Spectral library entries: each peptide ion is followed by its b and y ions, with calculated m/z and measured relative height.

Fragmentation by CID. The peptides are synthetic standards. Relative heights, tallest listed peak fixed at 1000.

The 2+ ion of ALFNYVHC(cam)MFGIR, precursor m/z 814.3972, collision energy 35
288.20/20 [y2]; 332.20/30 [b3]; 345.22/60 [y3]; 446.24/30 [b4]; 460.72/30 [y7 2+]; 492.29/100 [y4]; 510.25/20 [y8 2+]; 591.78/30 [y9 2+]; 609.30/110 [b5]; 623.33/120 [y5];
642.29/10 [b10 2+]; 648.80/190 [y10 2+]; 708.37/40 [b6]; 722.34/540 [y11 2+]; 778.88/60 [y12 2+]; 783.36/490 [y6]; 845.43/150 [b7]; 920.42/1000 [y7]; 1005.46/60 [b8]; 1019.49/540 [y8];
1136.50/70 [b9]; 1182.55/170 [y9]; 1283.57/90 [b10]; 1296.60/100 [y10]; 1340.59/20 [b11]; 1443.67/30 [y11]; 1453.68/70 [b12]

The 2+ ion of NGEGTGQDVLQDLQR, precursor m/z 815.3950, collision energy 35
301.11/70 [b3]; 303.18/130 [y2]; 358.14/30 [b4]; 416.26/230 [y3]; 436.25/10 [y7 2+]; 459.18/40 [b5]; 493.77/10 [y8 2+]; 516.20/20 [b6]; 531.29/650 [y4]; 557.80/20 [y9 2+];
586.31/20 [y10 2+]; 636.83/40 [y11 2+]; 644.26/70 [b7]; 659.35/670 [y5]; 665.34/190 [y12 2+]; 729.86/170 [y13 2+]; 758.37/320 [y14 2+]; 759.29/150 [b8]; 772.43/1000 [y6]; 858.36/120 [b9];
871.50/310 [y7]; 971.44/120 [b10]; 986.53/490 [y8]; 1099.50/180 [b11]; 1114.59/130 [y9]; 1171.61/500 [y10]; 1214.53/150 [b12]; 1272.65/120 [y11]; 1327.61/100 [b13]; 1329.68/280 [y12];
1455.67/80 [b14]

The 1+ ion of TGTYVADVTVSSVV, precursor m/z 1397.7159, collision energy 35
591.33/53 [y6]; 690.40/368 [y7]; 708.32/105 [b7]; 807.39/526 [b8]; 876.47/263 [y9]; 908.44/211 [b9]; 975.54/684 [y10]; 1007.50/737 [b10]; 1094.54/842 [b11]; 1181.57/158 [b12];
1280.64/1000 [b13]

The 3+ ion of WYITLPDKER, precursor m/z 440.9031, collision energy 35
175.12/40 [y1]; 216.63/20 [y3 2+]; 304.16/20 [y2]; 322.67/420 [y5 2+]; 350.15/100 [b2]; 379.21/50 [y6 2+]; 429.74/250 [y7 2+]; 432.26/60 [y3]; 463.23/10 [b3]; 486.28/1000 [y8 2+];
547.28/80 [y4]; 567.81/350 [y9 2+]; 644.34/90 [y5]; 858.47/10 [y7]

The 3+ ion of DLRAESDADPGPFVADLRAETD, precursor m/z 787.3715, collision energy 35
235.09/40 [y2]; 385.22/10 [b3]; 435.17/30 [y4]; 487.21/30 [b9 2+]; 535.74/10 [b10 2+]; 564.25/30 [b11 2+]; 585.30/30 [b5]; 591.27/120 [y5]; 612.78/30 [b12 2+]; 617.31/90 [y11 2+];
672.33/200 [b6]; 686.31/220 [b13 2+]; 694.35/440 [y13 2+]; 704.36/70 [y6]; 735.85/380 [b14 2+]; 751.86/50 [y14 2+]; 771.37/150 [b15 2+]; 819.38/120 [y7]; 828.88/70 [b16 2+]; 858.40/70 [b8];
885.42/180 [b17 2+]; 888.41/20 [y17 2+]; 890.42/210 [y8]; 963.47/380 [b18 2+]; 973.42/470 [b9]; 988.45/10 [y19 2+]; 989.49/50 [y9]; 998.99/160 [b19 2+]; 1063.51/1000 [b20 2+]; 1066.50/20 [y20 2+];
1070.47/10 [b10]; 1114.03/70 [b21 2+]; 1127.50/90 [b11]; 1136.56/50 [y10]; 1233.61/30 [y11]; 1371.62/10 [b13]; 1387.69/20 [y13]

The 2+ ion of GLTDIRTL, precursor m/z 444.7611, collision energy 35
132.10/20 [y1]; 171.11/280 [b2]; 233.15/150 [y2]; 272.16/250 [b3]; 328.69/50 [b6 2+]; 359.71/800 [y6 2+]; 379.21/30 [b7 2+]; 387.19/550 [b4]; 389.25/390 [y3]; 416.25/50 [y7 2+];
500.27/580 [b5]; 502.33/430 [y4]; 617.36/450 [y5]; 656.37/230 [b6]; 718.41/1000 [y6]; 757.42/120 [b7]

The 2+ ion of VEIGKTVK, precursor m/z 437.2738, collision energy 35
147.11/30 [y1]; 229.12/490 [b2]; 314.69/20 [b6 2+]; 323.22/170 [y6 2+]; 342.20/40 [b3]; 347.23/60 [y3]; 387.74/120 [y7 2+]; 475.32/20 [y4]; 527.32/60 [b5]; 532.35/350 [y5];
628.37/40 [b6]; 645.43/1000 [y6]; 727.43/60 [b7]; 774.47/90 [y7]

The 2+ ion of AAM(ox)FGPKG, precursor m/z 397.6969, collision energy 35
143.08/200 [b2]; 204.13/40 [y2]; 253.14/30 [y5 2+]; 290.12/370 [b3]; 301.19/350 [y3]; 326.66/790 [y6 2+]; 358.21/600 [y4]; 360.18/430 [b7 2+]; 362.18/400 [y7 2+]; 437.19/260 [b4];
494.21/180 [b5]; 505.28/1000 [y5]; 591.26/70 [b6]; 652.31/860 [y6]; 723.35/110 [y7]

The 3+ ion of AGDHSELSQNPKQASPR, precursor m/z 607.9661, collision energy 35
272.17/55 [y2]; 343.70/41 [y6 2+]; 359.20/96 [y3]; 381.15/219 [b4]; 392.23/466 [y7 2+]; 399.17/27 [b8 2+]; 430.24/315 [y4]; 449.25/96 [y8 2+]; 468.18/151 [b5]; 513.28/68 [y9 2+];
520.23/27 [b10 2+]; 556.79/397 [y10 2+]; 558.30/877 [y5]; 568.75/41 [b11 2+]; 597.23/233 [b6]; 613.34/123 [y11 2+]; 632.80/14 [b12 2+]; 677.86/562 [y12 2+]; 686.39/96 [y6]; 696.83/27 [b13 2+];
710.31/192 [b7]; 721.37/1000 [y13 2+]; 732.35/27 [b14 2+]; 775.86/55 [b15 2+]; 783.45/452 [y7]; 789.90/82 [y14 2+]; 797.34/110 [b8]; 824.39/14 [b16 2+]; 847.42/96 [y15 2+]; 875.93/27 [y16 2+];
897.49/123 [y8]; 925.40/110 [b9]; 1025.55/14 [y9]; 1039.44/274 [b10]

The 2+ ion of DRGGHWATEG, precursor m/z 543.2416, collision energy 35
205.08/40 [y2]; 272.14/10 [b2]; 306.13/120 [y3]; 355.16/90 [b6 2+]; 377.17/80 [y4]; 386.18/20 [b4]; 390.68/370 [b7 2+]; 441.20/430 [b8 2+]; 485.73/260 [y9 2+]; 505.73/1000 [b9 2+];
523.24/330 [b5]; 563.25/90 [y5]; 700.30/10 [y6]; 709.32/260 [b6]; 780.35/360 [b7]; 814.35/20 [y8]; 881.40/70 [b8]